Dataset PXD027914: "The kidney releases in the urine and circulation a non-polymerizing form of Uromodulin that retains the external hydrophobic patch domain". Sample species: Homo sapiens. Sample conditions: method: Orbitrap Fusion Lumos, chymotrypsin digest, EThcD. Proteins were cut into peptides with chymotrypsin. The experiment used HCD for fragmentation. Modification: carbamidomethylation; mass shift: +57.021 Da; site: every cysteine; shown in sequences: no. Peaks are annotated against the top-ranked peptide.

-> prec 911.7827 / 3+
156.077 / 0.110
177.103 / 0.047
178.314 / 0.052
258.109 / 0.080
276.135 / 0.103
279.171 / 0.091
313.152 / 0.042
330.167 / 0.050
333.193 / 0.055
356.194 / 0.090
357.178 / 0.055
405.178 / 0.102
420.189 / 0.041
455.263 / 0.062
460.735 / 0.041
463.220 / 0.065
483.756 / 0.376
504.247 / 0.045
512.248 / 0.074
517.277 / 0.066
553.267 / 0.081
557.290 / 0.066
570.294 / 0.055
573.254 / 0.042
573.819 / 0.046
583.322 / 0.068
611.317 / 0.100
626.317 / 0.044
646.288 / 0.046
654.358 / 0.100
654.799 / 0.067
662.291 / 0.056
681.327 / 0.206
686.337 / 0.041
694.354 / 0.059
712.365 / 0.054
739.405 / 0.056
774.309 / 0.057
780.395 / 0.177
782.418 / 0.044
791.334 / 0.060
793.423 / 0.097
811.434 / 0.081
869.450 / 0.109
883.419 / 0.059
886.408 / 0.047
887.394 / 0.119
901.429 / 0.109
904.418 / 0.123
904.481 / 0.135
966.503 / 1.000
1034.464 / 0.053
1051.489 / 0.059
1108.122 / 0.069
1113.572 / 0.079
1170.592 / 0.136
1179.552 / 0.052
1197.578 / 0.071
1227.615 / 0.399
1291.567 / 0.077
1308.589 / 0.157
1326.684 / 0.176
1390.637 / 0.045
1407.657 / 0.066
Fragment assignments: y1 +H (156.077); y3 +TV (356.194); y4 +V (455.263); y5 +Q (583.322); y6 +A (654.358); y7 +Q (782.418); y8 +S (869.450); y9 +P (966.503); y9 2+ (483.756); y10 +F (1113.572); y10 2+ (557.290); y11 +G (1170.592); y12 +G (1227.615); y13 +V (1326.684); b4 (420.189); b6 +NQ (662.291); b7 +E (791.334); b8 +I (904.418); b9 +F (1051.489); b10 +Q (1179.552); b11 +E (1308.589); b12 +V (1407.657); b7-NH3 (774.309); b8-H2O (886.408); b8-NH3 (887.394); b9-NH3 (1034.464); b11-NH3 (1291.567); b12-NH3 (1390.637); a2 (177.103); internal-QE (258.109); internal-FQ (276.135); internal-PSQ (313.152); internal-QEV (357.178); internal-FQE (405.178); internal-FQEV (504.247); internal-PSQAQ (512.248); internal-PSQAQV (611.317)
Suggested sequence: GFNTNQEIFQEVVGGFPSQAQVTVH - 99%
Molecular formula: C122H181N33O39; Theoretical neutral mass: 2732.3194 Da; Precursor error: +2.5 ppm; Protein: Cholesteryl ester transfer protein (CETP, P11597); Location: 317-341; Protein's organism: Homo sapiens; Precursor neutral mass: 2732.326 Da; Residues whose order the peaks leave open: G1-T4, N5-Q6, T23-V24